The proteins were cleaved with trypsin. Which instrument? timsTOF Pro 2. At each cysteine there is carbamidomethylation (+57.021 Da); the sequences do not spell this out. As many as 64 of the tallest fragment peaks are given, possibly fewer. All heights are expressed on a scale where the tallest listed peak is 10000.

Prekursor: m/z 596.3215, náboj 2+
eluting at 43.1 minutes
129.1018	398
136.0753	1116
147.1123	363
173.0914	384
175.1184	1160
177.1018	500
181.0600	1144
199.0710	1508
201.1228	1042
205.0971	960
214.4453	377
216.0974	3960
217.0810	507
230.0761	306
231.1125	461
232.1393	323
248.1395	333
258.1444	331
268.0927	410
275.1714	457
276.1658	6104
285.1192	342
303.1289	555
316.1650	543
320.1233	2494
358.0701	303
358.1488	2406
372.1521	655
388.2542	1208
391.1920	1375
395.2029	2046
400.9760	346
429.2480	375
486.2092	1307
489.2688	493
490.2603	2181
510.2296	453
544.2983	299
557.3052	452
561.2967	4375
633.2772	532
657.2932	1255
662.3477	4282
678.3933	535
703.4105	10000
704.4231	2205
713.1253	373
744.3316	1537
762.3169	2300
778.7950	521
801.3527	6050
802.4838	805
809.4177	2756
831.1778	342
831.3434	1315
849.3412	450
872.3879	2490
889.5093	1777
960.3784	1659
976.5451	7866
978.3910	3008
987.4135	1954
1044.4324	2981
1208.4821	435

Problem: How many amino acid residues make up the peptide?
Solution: Its length is 11 residues.

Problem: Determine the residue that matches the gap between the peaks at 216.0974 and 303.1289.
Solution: A residue mass of 87.0320, that of serine (S), matches the observed gap of 87.0315.

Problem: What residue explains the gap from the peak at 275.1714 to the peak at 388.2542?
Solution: The difference is 113.0828, which corresponds to leucine or isoleucine (L/I), residue mass 113.0841.

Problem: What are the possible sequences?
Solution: SQSSVPAFLQK (very strong)

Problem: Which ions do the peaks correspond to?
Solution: 129.1018: y1-H2O; 147.1123: y1; 199.0710: b2-NH3; 216.0974: b2; 258.1444: y2-NH3; 275.1714: y2; 285.1192: b3-H2O; 303.1289: b3; 316.1650: internal-PAF; 372.1521: b4-H2O; 388.2542: y3; 429.2480: internal-PAFL; 557.3052: internal-PAFLQ; 703.4105: y6; 802.4838: y7; 889.5093: y8; 976.5451: y9

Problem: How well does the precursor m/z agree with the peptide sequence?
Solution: The m/z calculates to 596.3220, so the error is -0.9 ppm.

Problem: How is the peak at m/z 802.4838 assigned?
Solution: The peak at m/z 802.4838 is the ion y7, which here means the last 7 residues (VPAFLQK), charge 1+.